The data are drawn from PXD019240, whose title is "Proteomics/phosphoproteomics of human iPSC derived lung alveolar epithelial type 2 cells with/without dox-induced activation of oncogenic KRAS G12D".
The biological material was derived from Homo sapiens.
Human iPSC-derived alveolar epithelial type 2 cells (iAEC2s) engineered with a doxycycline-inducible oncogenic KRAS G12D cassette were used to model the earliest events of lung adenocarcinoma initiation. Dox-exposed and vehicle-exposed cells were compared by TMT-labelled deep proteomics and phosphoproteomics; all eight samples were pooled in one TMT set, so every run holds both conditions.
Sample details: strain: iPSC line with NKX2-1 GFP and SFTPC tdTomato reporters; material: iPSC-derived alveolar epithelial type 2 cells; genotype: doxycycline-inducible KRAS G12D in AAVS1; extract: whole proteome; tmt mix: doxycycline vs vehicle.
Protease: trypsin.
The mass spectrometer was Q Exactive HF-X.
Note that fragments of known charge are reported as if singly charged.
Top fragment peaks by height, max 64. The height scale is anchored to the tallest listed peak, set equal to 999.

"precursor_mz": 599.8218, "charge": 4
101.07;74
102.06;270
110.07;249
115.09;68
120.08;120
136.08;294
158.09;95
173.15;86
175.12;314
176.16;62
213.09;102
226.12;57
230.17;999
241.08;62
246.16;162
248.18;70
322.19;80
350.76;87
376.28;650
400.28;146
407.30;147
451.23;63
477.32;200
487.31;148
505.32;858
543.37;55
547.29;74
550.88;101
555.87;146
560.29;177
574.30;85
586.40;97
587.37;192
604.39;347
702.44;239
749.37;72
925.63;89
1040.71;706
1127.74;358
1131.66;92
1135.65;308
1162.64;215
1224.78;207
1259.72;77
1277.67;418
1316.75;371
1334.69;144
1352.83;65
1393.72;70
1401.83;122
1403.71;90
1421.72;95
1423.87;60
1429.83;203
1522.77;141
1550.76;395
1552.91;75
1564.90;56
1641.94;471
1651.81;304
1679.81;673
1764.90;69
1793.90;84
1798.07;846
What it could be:
1) (tmt)-TSEEEK(tmt)N(deam)GSEELVEK(tmt) (98%)
Molecular formula: C93[13C]12H173N20[15N]3O39; Calculated mass: 2395.2575 Da; Explained intensity: 43%; Protein: Integrin-linked kinase-associated serine/threonine phosphatase 2C (ILKAP, Q9H0C8); Position in protein: 81-95; Taxon: Homo sapiens; Measured neutral mass: 2395.258 Da
Assigned peaks: 376.28 (y(1)); 505.32 (y(2)); 604.39 (y(3)); 547.29 (b(3)); 1162.64 (b(6)); 1277.67 (b(7)); 1334.69 (b(8)); 1421.72 (b(9)); 1550.76 (b(10)); 1679.81 (b(11)); 487.31 (y(2)-H2O); 1403.71 (b(9)-H2O); 1393.72 (a(9)); 1522.77 (a(10)); 1651.81 (a(11)); 102.06 (imm(E)); 230.17 (tag ion)